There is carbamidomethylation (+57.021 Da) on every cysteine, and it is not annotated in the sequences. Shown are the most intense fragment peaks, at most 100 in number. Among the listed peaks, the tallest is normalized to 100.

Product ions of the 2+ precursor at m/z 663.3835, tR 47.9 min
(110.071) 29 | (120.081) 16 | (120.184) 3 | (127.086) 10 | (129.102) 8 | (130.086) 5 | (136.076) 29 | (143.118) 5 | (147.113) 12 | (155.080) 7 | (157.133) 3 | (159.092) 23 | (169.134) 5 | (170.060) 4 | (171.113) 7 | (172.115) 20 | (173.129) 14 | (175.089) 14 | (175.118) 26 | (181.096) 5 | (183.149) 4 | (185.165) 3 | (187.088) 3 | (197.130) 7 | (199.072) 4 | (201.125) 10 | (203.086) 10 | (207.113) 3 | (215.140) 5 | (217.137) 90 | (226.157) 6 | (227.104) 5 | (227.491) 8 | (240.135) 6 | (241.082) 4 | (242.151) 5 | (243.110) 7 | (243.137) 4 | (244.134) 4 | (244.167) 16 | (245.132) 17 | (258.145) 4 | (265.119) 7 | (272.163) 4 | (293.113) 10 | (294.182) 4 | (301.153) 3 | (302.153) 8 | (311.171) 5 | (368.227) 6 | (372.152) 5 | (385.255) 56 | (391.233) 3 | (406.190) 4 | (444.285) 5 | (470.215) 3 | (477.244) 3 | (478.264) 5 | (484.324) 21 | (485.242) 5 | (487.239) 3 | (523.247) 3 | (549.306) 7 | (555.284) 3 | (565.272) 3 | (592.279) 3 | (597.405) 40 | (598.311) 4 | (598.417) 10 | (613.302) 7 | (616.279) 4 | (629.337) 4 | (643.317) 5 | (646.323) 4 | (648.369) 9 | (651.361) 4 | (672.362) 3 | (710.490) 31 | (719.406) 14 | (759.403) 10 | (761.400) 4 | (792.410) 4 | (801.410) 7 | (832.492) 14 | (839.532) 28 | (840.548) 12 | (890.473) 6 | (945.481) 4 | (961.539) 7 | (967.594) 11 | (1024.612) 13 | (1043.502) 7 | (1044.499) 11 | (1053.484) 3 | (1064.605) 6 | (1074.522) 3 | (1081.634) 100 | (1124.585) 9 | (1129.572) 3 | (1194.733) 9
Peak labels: 175.118 y1; 385.255 y3; 484.324 y4; 597.405 y5; 710.490 y6; 839.532 y7; 967.594 y8; 1024.612 y9; 1081.634 y10; 1194.733 y11; 245.132 b2; 302.153 b3; 487.239 b5; 616.279 b6; 368.227 y3-NH3; 1064.605 y10-NH3; 217.137 a2; 143.118 int LG-CO; 169.134 int VP-CO; 171.113 int LG; 197.130 int VP; 243.110 int GGQ; 372.152 int GGQE
Putative peptide: MLGGQEILVPLR
Match probability: 99%
Modified residues: none
Formula: C59H104N16O16S
Monoisotopic mass: 1324.7537 Da
Precursor error: -0.9 ppm
Share of listed intensity explained: 47%
Bonds covered: 10 of 11
Order not fixed by the main ion series: P10-L11

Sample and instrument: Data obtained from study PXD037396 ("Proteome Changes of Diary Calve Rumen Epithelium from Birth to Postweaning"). Material from Bos taurus was analysed. Recorded for this sample: strain: Holstein; material: rumen epithelium. Peptides were generated by digestion with trypsin. Spectra were recorded on Q Exactive HF using HCD fragmentation.